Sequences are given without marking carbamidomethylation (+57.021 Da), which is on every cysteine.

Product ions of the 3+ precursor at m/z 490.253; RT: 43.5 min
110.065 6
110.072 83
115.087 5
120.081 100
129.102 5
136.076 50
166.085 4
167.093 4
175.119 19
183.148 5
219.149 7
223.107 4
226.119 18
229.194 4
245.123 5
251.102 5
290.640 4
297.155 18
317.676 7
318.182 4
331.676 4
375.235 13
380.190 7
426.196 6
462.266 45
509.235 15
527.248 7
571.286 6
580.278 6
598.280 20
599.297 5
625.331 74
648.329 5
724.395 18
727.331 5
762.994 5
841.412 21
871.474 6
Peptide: PGAAETAFVYSISR, confident
Modified residues: none
Matched intensity: 70%
Cleavages seen: 10 of 13
Stretches of unproven order: P1-A3, I12-S13
Marked peaks:
175.119  y1
375.235  y3
462.266  y4
625.331  y5
724.395  y6
871.474  y7
226.119  b3
297.155  b4
426.196  b5
527.248  b6
598.280  b7
245.123  y2-NH3
509.235  b6-H2O
580.278  b7-H2O
727.331  b8-H2O
223.107  internal YS-CO
251.102  internal YS
318.182  internal AFV
120.081  immonium F
136.076  immonium Y

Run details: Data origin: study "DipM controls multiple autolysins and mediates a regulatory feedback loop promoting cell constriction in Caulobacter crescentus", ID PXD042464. The biological source of the sample is Caulobacter vibrioides. Proteolysis: trypsin. Fragmentation was carried out by HCD, with Q Exactive Plus as the instrument.